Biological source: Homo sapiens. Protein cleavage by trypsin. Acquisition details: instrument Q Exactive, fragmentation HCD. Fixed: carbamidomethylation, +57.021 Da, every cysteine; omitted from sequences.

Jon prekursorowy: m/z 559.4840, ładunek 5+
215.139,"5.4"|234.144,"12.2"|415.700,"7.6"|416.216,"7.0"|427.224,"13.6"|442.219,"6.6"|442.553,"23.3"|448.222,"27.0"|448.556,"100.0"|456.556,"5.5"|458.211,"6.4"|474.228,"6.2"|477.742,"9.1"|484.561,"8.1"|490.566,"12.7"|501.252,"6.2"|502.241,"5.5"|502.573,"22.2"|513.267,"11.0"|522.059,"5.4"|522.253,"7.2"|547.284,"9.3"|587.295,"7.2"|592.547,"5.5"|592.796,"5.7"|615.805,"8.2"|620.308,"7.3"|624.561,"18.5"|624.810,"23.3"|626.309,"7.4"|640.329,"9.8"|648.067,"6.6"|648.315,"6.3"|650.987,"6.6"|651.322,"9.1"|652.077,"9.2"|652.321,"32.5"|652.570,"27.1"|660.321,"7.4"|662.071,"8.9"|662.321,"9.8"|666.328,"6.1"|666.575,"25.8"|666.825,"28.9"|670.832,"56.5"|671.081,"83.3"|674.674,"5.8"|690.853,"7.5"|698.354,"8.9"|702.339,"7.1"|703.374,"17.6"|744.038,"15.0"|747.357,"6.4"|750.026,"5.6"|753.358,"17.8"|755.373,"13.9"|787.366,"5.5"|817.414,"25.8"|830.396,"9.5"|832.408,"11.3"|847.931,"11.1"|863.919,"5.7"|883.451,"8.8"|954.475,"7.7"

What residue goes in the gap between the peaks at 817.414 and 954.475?
The interval measures 137.061 and matches histidine (H), residue mass 137.059.

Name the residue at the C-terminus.
That is lysine (K).

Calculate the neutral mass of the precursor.
The calculation (m/z − 1.00728) × 5 returns 2792.384 Da.

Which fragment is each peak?
| m/z | ion |
|---|---|
| 234.144 | y2+ +SK |
| 547.284 | y5+ +NQA |
| 703.374 | y7+ +GV |
| 817.414 | y8+ +N |
| 954.475 | y9+ +H |
| 477.742 | y9++ |
| 513.267 | y10++ +A |
| 690.853 | y13++ +LQN |
| 755.373 | y14++ +E |
| 847.931 | y16++ +GK |
| 883.451 | y17++ +A |
| 650.987 | y19+++ +GQ |
| 674.674 | y20+++ +A |
| 698.354 | y21+++ +A |
| 744.038 | y22+++ +H |
| 832.408 | y25+++ +GAH |
| 427.224 | b5+ |
| 416.216 | y4-NH3+ |
| 651.322 | y19+++ iso1 |

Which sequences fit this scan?
LGQGAHHAAGQAGKELQNAHNGVNQASK
Posterior probability: 0.99

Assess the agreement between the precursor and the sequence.
Expected m/z 559.4836; deviation +0.8 ppm.

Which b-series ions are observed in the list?
b5.

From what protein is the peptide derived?
Suprabasin (SBSN, Q6UWP8), residues 512 to 539.